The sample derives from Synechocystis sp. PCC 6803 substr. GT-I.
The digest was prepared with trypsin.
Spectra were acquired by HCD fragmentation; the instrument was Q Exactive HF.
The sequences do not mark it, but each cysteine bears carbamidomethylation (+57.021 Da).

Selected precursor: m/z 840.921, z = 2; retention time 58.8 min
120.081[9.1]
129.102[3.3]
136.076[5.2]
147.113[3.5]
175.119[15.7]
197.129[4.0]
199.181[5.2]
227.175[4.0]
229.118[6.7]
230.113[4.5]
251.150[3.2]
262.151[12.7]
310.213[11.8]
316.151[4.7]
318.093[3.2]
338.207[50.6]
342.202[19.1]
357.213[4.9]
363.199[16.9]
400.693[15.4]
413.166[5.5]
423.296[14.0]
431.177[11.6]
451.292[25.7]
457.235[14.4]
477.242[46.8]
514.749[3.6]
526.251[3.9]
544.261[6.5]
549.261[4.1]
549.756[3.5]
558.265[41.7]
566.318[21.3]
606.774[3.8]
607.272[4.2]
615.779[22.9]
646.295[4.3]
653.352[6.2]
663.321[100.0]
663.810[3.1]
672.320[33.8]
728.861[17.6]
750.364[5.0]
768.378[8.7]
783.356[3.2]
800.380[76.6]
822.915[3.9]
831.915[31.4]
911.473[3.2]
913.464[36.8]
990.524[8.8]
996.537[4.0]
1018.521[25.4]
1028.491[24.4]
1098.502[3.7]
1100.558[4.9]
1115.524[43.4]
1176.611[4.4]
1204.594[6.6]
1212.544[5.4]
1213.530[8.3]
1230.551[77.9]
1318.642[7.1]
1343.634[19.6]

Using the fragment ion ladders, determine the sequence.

Precursor m/z = 840.921, charge = 2+, neutral mass = 1679.827 Da.

y series, C-terminal residue first, counted from water plus a proton (19.018):
y1 175.119: +156.101 = R
y2 262.151: +87.032 = S
y3 363.199: +101.048 = T
y4 477.242: +114.043 = N
y5 663.321: +186.079 = W
y6 800.380: +137.059 = H
y7 913.464: +113.084 = L/I
y8 1028.491: +115.027 = D
y9 1115.524: +87.033 = S
y10 1230.551: +115.027 = D
y11 1343.634: +113.083 = L/I
Difference between MH+ and the last y ion: 337.20 = an open gap

b series, N-terminal end first, starting from the mass of a proton (1.007):
b? 338.207: +337.200 = an open gap
b? 451.292: +113.085 = L/I
b? 566.318: +115.026 = D
b? 653.352: +87.034 = S
b? 768.378: +115.026 = D
b? 1018.521: +250.143 = tentatively H + L/I, order unknown
b? 1204.594: +186.073 = W
b? 1318.642: +114.048 = N
Going from the last b ion to the whole peptide (MH+ minus water): 344.18 = an open gap

These singly charged ions give only part of the sequence: [337.200 Da]LDSDLHWNTSR. Leu and Ile weigh the same, so both are written L.

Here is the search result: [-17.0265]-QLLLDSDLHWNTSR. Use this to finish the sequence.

337.200 Da is [-17.0265]-QLL, whose residues add up to 337.200.
The peptide's calculated mass is 1679.827 Da.

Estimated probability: 99%
Peaks accounted for: y1 175.119, a2 197.129, int LL-28 199.181, int LL 227.175, int LD 229.118, int LH 251.150, y2 262.151, a3 310.213, int LDS 316.151, int DSD 318.093, b3 338.207, int LLD 342.202, y3 363.199, a4 423.296, int LDSD 431.177, b4 451.292, y7(2+) 457.235, y4 477.242, y8(2+) 514.749, y9-18(2+) 549.261, y9-17(2+) 549.756, y9(2+) 558.265, b5 566.318, y10-18(2+) 606.774, y10-18(2+) iso1 607.272, y10(2+) 615.779, y5-17 646.295, b6 653.352, y5 663.321, y11-17(2+) 663.810, y11(2+) 672.320, y12(2+) 728.861, b7-18 750.364, b7 768.378, y6-17 783.356, y6 800.380, precursor-18(2+) 831.915, y7 913.464, a9 990.524, b9 1018.521, y8 1028.491, y9-17 1098.502, y9 1115.524, a10 1176.611, b10 1204.594, y10-18 1212.544, y10-17 1213.530, y10 1230.551, b11 1318.642, y11 1343.634